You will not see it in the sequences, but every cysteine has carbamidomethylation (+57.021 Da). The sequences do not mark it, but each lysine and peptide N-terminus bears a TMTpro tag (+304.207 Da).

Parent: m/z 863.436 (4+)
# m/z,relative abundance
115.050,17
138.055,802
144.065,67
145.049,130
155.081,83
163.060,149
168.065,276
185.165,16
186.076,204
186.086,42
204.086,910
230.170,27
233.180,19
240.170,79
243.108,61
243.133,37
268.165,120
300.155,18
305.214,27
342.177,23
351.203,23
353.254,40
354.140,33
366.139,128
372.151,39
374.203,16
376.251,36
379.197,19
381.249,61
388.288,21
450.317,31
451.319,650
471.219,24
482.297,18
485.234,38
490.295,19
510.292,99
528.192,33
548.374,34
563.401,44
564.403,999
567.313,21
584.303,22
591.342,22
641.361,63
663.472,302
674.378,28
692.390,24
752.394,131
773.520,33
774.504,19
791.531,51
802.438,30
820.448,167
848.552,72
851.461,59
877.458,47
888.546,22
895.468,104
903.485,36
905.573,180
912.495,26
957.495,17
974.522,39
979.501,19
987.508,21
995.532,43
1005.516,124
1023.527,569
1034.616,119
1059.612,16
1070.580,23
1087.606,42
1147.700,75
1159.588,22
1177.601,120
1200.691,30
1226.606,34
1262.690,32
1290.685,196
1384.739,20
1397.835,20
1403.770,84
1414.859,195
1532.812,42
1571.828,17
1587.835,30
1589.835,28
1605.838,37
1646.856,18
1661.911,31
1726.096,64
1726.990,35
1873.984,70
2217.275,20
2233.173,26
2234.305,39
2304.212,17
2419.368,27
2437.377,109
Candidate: AN(HexNAc2Hex5)TTQPGIIEGGQVLK [0.90]
Mods: an N-glycan of composition HexNAc2Hex5 on N2 | Theoretical neutral mass: 3449.7156 Da | Intensity explained: 69% | Bond coverage: 14 of 15 | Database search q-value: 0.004 | Neutral mass: 3449.715 Da
Explained peaks: 451.319 is y1 | 564.403 is y2 | 663.472 is y3 | 791.531 is y4 | 848.552 is y5 | 905.573 is y6 | 1034.616 is y7 | 1147.700 is y8 | 1414.859 is y11 | 376.251 is b1 | 490.295 is b2 | 591.342 is b3 | 692.390 is b4 | 820.448 is b5 | 974.522 is b7 | 1087.606 is b8 | 1200.691 is b9 | 1571.828 is b13 | 773.520 is y4-H2O | 774.504 is y4-NH3 | 888.546 is y6-NH3 | 1397.835 is y11-NH3 | 1726.990 is y14-H2O | 674.378 is b4-H2O | 802.438 is b5-H2O | 957.495 is b7-NH3 | 1070.580 is b8-NH3 | 1059.612 is a8 | 138.055 is ox HexNAc fragment | 144.065 is ox HexNAc fragment | 168.065 is ox HexNAc-2H2O | 186.076 is ox HexNAc-H2O | 204.086 is ox HexNAc | 366.139 is ox HexHexNAc | 528.192 is ox Hex2HexNAc | 2234.305 is Y0 | 2437.377 is Y1 | 115.050 is int GG | 155.081 is int PG | 186.086 is int GQ | 243.108 is int GGQ | 243.133 is int IE | 268.165 is int PGI | 300.155 is int IEG | 342.177 is int GGQV | 372.151 is int EGGQ | 381.249 is int PGII | 510.292 is int PGIIE | 567.313 is int PGIIEG | 305.214 is cleaved tag

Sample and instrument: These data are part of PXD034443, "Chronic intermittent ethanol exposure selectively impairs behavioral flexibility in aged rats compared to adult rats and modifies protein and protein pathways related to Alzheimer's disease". organism=Rattus norvegicus. Hippocampus homogenized in 8 M urea/HEPES by sonication, reduced with TCEP, alkylated with iodoacetamide, trypsin digested; TMTpro labelled, fractionated, phosphopeptides enriched for phospho runs; analysed on Q Exactive HF. Experimental condition: material: hippocampus; time: aged (70 weeks old at start); tmt mix: ethanol gavage and water gavage rats; fraction: 24. The proteins had been digested by trypsin. The instrument in this experiment was Q Exactive HF.